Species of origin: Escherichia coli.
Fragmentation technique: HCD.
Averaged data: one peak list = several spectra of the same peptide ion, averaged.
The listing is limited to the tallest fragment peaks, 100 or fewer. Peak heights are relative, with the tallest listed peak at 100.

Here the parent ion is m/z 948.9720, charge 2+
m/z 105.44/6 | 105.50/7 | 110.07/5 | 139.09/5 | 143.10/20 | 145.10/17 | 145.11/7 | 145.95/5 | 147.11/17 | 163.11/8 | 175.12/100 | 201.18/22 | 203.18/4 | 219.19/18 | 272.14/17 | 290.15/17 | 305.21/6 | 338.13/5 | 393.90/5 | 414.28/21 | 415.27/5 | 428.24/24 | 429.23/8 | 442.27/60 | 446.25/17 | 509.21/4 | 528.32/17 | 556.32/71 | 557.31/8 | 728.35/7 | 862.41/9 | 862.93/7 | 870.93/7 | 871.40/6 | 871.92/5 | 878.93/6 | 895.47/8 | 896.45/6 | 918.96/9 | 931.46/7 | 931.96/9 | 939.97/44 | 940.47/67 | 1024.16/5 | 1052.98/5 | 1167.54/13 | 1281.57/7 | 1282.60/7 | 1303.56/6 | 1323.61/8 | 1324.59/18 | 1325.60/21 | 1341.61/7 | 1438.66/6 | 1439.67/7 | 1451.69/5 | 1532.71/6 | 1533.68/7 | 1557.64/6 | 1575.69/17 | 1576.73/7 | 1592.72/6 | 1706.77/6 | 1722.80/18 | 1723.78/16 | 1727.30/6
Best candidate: (+304.21)-HNPQNPSWADRDR
Probability: 99%
Chemical formula: C73[13C]7H121N28[15N]O25
Matched intensity: 63%
Cleavages seen: 6 of 12
Protein: Transketolase 1 (tktA, P27302)
Residues: 47-59
Organism: Escherichia coli
Order not fixed by the main ion series: P3-N5, P6-D10
Peak assignments:
175.12	y1
556.32	b2
940.47	p-NH3²⁺
442.27	b1
939.97	p-H2O²⁺
428.24	y3-H2O
1325.60	y11-NH3 isotope
414.28	a1
1722.80	b12
1324.59	y11-NH3
446.25	y3
290.15	y2
528.32	a2
272.14	y2-H2O
1723.78	b12 isotope
1323.61	y11-H2O
895.47	b5
1341.61	y11
1439.67	y12-NH3 isotope
728.35	y12²⁺
1438.66	y12-NH3
305.21	whole tag
110.07	H immonium
1451.69	b10
415.27	a1 isotope